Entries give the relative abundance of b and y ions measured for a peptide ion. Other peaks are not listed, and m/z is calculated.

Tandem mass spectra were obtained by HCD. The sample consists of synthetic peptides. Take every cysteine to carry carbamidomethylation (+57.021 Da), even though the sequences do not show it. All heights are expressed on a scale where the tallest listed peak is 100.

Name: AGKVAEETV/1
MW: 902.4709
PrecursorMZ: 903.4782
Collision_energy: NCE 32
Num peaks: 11
219.134 4 y2+
257.161 38 b3+
348.177 3 y3+
356.229 100 b4+
427.266 55 b5+
548.256 3 y5+
556.309 43 b6+
647.325 4 y6+
685.352 41 b7+
775.420 6 y7+
786.399 25 b8+

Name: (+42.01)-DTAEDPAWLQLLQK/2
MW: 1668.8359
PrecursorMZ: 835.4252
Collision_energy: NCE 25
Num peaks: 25
147.113 12 y1+
259.092 22 b2+
275.171 15 y2+
330.130 53 b3+
388.255 21 y3+
459.172 22 b4+
501.340 18 y4+
548.829 35 y9++
574.199 13 b5+
606.343 6 y10++
629.398 24 y5+
670.864 2 y11++
671.252 13 b6+
706.383 5 y12++
742.289 20 b7+
742.482 46 y6+
756.906 4 y13++
928.368 12 b8+
928.561 22 y7+
999.599 9 y8+
1041.452 8 b9+
1096.651 100 y9+
1211.678 46 y10+
1282.595 8 b11+
1340.721 18 y11+

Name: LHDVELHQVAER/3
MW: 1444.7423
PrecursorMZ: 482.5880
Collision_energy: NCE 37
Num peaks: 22
175.119 53 y1+
251.150 68 b2+
304.162 7 y2+
366.177 28 b3+
370.196 43 y6++
375.199 40 y3+
422.719 3 b7++
426.738 12 y7++
465.246 8 b4+
474.267 70 y4+
491.259 4 y8++
540.793 6 y9++
594.288 50 b5+
598.307 13 y10++
602.326 100 y5+
666.836 4 y11++
707.372 9 b6+
739.385 53 y6+
852.469 18 y7+
981.511 17 y8+
1080.580 5 y9+
1195.607 6 y10+

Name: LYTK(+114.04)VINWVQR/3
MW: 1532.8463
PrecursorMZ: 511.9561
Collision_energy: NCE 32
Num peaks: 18
175.119 17 y1+
201.627 2 y3++
277.155 17 b2+
294.666 3 y4++
303.178 30 y2+
378.202 3 b3+
402.246 54 y3+
578.833 8 y8++
588.325 61 y4+
620.340 7 b4+
629.357 17 y9++
702.368 100 y5+
719.409 18 b5+
815.452 51 y6+
832.493 3 b6+
914.521 46 y7+
946.536 3 b7+
1156.659 3 y8+

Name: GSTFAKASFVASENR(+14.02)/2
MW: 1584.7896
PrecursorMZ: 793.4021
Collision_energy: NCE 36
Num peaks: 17
189.135 14 y1+
246.108 7 b3+
303.178 19 y2+
393.177 3 b4+
464.214 6 b5+
519.252 5 y4+
561.799 9 y10++
590.289 19 y5+
663.346 12 b7+
689.358 18 y6+
750.378 3 b8+
836.426 24 y7+
923.458 63 y8+
994.495 100 y9+
1122.590 40 y10+
1193.627 29 y11+
1340.696 4 y12+

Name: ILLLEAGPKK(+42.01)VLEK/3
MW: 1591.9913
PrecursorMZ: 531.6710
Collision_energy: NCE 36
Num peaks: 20
147.113 31 y1+
227.175 100 b2+
276.155 20 y2+
340.259 8 b3+
389.239 14 y3+
442.284 6 y7++
470.795 20 y8++
488.308 7 y4+
506.314 52 y9++
570.835 43 y10++
627.377 63 y11++
658.413 11 y5+
683.919 75 y12++
740.461 20 y13++
786.508 3 y6+
883.561 24 y7+
940.583 37 y8+
1011.620 36 y9+
1140.662 31 y10+
1253.746 11 y11+

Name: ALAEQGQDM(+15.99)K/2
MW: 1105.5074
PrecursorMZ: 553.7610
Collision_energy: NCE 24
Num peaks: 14
147.113 18 y1+
185.128 56 b2+
256.166 26 b3+
294.148 18 y2+
385.208 18 b4+
409.175 9 y3+
426.182 6 y7++
461.700 47 y8++
513.267 6 b5+
518.242 18 y9++
594.255 50 y5+
722.314 41 y6+
851.356 44 y7+
922.393 100 y8+